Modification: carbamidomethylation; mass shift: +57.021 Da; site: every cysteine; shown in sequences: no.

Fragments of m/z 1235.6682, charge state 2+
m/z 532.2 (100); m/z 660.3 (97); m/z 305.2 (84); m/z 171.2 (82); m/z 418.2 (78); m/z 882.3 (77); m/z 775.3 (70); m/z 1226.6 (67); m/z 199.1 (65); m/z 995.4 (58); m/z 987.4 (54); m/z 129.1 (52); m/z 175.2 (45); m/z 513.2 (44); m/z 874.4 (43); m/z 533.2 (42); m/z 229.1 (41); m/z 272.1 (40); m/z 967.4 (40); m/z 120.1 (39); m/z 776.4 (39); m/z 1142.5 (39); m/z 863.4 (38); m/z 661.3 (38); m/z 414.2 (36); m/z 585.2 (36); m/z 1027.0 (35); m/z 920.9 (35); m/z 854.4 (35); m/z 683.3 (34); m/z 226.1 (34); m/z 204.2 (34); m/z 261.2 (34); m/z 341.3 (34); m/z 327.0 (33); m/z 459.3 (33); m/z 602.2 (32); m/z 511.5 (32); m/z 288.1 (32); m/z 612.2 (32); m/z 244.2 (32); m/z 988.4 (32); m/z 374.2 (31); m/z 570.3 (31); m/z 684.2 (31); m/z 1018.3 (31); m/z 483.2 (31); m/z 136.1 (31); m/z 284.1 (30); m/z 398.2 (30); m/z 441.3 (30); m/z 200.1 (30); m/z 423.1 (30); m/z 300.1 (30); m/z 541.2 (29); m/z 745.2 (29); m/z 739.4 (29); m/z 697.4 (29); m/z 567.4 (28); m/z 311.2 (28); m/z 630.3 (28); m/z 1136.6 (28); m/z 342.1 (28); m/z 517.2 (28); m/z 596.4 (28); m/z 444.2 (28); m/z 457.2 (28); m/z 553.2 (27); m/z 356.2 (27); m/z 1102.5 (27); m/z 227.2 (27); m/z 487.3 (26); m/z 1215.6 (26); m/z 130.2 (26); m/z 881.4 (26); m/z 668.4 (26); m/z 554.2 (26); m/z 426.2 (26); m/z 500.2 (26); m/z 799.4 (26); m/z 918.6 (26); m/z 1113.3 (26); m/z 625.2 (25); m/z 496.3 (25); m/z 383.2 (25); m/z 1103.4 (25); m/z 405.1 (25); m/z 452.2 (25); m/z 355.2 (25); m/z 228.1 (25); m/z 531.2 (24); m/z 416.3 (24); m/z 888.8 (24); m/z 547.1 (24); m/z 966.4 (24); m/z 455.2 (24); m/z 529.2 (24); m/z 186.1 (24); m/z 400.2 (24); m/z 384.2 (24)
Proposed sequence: VVSGGTEN(+0.98)HLFLLDLVDKNLTGK
Match probability: 98%
Formula: C110H180N28O36 | Intensity explained: 42% | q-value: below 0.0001 | Neutral mass: 2469.322 Da
Peak annotations: immonium F at 120.1, y1-H2O at 129.1, a2 at 171.2, y2-H2O at 186.1, b2 at 199.1, y2 at 204.2, y3 at 305.2, b5 at 400.2, y4 at 418.2, b6-H2O at 483.2, y5 at 532.2, y5 M+1 at 533.2, b7-H2O at 612.2, b7 at 630.3, y6 at 660.3, y6 M+1 at 661.3, b8 at 745.2, y7 at 775.3, y7 M+1 at 776.4, y15 2+ at 863.4, y8 at 874.4, b9 at 882.3, y9 at 987.4, y9 M+1 at 988.4, b10 at 995.4, y10 at 1102.5, y21 2+ at 1136.6, b11 at 1142.5, y11 at 1215.6, parent-H2O 2+ at 1226.6

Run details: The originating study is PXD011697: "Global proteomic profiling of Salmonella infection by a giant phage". The sample analysed here came from Salmonella phage SPN3US. The peptides come from proteins digested with trypsin. The instrument used was Orbitrap Fusion Lumos. Fragments were measured at unit resolution, so match them within 0.5 m/z.